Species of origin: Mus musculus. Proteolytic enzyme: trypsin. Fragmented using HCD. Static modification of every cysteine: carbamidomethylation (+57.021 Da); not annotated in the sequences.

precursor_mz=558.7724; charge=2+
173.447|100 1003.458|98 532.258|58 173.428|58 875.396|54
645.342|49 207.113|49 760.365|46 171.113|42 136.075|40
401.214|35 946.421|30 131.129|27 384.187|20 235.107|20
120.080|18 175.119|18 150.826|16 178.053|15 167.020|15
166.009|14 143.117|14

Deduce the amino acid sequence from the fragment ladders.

Precursor: m/z 558.7724; charge: 2+; neutral mass: 1115.530 Da.

y fragments, read from the C-terminus, starting with one water and one proton (19.018):
y1 175.119: +156.101 = R
y3 401.214: +226.095 = maybe E + P; order not shown
y4 532.258: +131.044 = M
y5 645.342: +113.084 = L/I
y6 760.365: +115.023 = D
y7 875.396: +115.031 = D
y8 946.421: +71.025 = A
y9 1003.458: +57.037 = G
From the end of the y ladder to the whole peptide (MH+): 113.08 = L/I

Putting the steps together: LGADDLM{226.095}R. This is not a full sequence. Each L may be isoleucine.

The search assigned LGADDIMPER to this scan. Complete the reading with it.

226.095 = PE (calculated 226.095)
Peptide mass: 1115.528 Da (calculated).

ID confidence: almost certain
Ions assigned: 175.12 y1; 401.21 y3; 532.26 y4; 645.34 y5; 760.37 y6; 875.40 y7; 946.42 y8; 1003.46 y9; 171.11 b2; 384.19 y3-NH3; 143.12 a2